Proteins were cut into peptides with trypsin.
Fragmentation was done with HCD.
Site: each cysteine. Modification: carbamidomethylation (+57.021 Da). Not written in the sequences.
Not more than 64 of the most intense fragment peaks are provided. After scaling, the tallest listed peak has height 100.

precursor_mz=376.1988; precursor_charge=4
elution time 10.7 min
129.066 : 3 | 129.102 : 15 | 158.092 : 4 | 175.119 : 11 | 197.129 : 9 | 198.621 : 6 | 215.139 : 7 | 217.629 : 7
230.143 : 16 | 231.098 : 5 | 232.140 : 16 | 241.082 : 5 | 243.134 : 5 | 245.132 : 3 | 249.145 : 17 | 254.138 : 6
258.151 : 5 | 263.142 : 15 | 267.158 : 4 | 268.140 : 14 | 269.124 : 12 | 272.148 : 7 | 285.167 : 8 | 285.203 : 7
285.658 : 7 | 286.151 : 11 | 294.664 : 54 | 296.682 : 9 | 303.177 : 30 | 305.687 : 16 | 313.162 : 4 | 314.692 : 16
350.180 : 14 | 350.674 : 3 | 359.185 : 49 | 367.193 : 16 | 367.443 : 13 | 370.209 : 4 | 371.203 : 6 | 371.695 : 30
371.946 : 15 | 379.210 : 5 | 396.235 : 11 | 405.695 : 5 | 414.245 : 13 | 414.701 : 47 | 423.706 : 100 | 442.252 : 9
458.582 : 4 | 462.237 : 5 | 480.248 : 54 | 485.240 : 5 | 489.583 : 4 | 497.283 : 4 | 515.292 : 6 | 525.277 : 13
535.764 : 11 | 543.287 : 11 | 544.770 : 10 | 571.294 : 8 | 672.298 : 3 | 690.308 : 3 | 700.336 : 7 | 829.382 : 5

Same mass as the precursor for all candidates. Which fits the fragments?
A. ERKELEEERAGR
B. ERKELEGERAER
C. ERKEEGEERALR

Candidate A, ERKELEEERAGR. Totals of matched b and y ions: 13 for A, 9 for B and 7 for C.

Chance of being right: 0.99
Marked peaks: internal AG 129.066 | y1-NH3 158.092 | y1 175.119 | b3-H2O^2 198.621 | internal EL-CO 215.139 | y4^2 230.143 | y2 232.140 | internal EL 243.134 | b4-H2O^2 263.142 | b2-H2O 268.140 | b2-NH3 269.124 | b4^2 272.148 | y3-H2O 285.167 | internal RK 285.203 | y5-H2O^2 285.658 | b2 286.151 | y5^2 294.664 | y3 303.177 | y6-H2O^2 350.180 | y6-NH3^2 350.674 | y6^2 359.185 | precursor-H2O^4 371.695 | precursor-H2O^4 M+1 371.946 | b3-H2O 396.235 | b3 414.245 | y7-H2O^2 414.701 | y7^2 423.706 | y4-NH3 442.252 | y8^2 480.248 | a4 515.292 | b4-H2O 525.277 | y9-H2O^2 535.764 | b4 543.287 | y9^2 544.770 | y5-NH3 571.294 | y6-NH3 700.336 | y7-NH3 829.382